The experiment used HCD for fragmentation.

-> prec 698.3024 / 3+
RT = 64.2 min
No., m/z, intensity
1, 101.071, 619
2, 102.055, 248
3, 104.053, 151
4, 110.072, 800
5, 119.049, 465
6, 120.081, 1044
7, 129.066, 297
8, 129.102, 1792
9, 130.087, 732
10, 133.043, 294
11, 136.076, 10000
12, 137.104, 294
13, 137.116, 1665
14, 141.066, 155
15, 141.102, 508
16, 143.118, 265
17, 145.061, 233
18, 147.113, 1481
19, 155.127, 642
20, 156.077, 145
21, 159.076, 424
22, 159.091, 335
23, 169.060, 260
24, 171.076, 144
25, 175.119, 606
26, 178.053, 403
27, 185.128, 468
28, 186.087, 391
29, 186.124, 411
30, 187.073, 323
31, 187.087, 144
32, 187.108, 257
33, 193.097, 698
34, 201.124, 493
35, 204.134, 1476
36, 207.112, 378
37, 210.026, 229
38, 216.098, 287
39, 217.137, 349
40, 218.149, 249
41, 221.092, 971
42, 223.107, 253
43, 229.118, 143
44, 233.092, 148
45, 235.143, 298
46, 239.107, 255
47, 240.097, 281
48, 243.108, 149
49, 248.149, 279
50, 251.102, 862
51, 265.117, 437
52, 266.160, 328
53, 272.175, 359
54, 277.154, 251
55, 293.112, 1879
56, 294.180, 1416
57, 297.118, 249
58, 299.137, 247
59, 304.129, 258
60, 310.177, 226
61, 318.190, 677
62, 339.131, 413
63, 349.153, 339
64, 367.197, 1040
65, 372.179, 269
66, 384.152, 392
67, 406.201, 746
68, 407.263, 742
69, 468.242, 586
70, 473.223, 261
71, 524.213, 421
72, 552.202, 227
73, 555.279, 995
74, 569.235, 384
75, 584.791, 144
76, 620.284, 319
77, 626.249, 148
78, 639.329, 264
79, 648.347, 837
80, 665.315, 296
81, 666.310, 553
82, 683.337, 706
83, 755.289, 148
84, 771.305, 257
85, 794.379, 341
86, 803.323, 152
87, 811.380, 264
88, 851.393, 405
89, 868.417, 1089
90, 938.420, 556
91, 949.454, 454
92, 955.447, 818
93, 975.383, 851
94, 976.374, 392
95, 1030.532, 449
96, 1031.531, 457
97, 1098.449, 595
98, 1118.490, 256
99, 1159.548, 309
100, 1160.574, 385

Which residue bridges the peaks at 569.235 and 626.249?
Peak-to-peak difference 57.014; matches glycine (G), residue mass 57.021.

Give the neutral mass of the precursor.
2091.885 Da [(m/z − 1.00728) × 3].

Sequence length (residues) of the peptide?
The peptide is 19 residues long.

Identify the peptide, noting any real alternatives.
YGYGQGYADYSGQQSTYGK (prob. 0.99)

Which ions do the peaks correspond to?
101.071 (imm Q), 129.102 (y1-H2O), 130.087 (y1-NH3), 136.076 (imm Y), 145.061 (internal-SG), 147.113 (y1), 159.076 (internal-AD-CO), 186.087 (internal-GQ), 186.124 (y2-H2O), 187.073 (internal-AD), 187.108 (y2-NH3), 193.097 (a2), 204.134 (y2), 216.098 (internal-QS), 221.092 (b2), 223.107 (internal-YS-CO), 233.092 (internal-YS-H2O), 243.108 (internal-GQG), 251.102 (internal-YS), 265.117 (internal-TY), 349.153 (internal-YGQ), 367.197 (y3), 384.152 (b3), 406.201 (y7(2+)), 468.242 (y4), 552.202 (b5-NH3), 555.279 (y5), 569.235 (b5), 626.249 (b6), 665.315 (y6-H2O), 666.310 (y6-NH3), 683.337 (y6), 771.305 (b7-H2O), 851.393 (y8-NH3), 868.417 (y8), 938.420 (y9-NH3), 955.447 (y9), 975.383 (b9)

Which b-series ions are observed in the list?
b2, b3, b5, b6 and b9.

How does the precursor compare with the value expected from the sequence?
Theoretical m/z 698.3009; mass error +2.1 ppm.

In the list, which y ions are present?
y1, y2, y3, y4, y5, y6, y7, y8 and y9.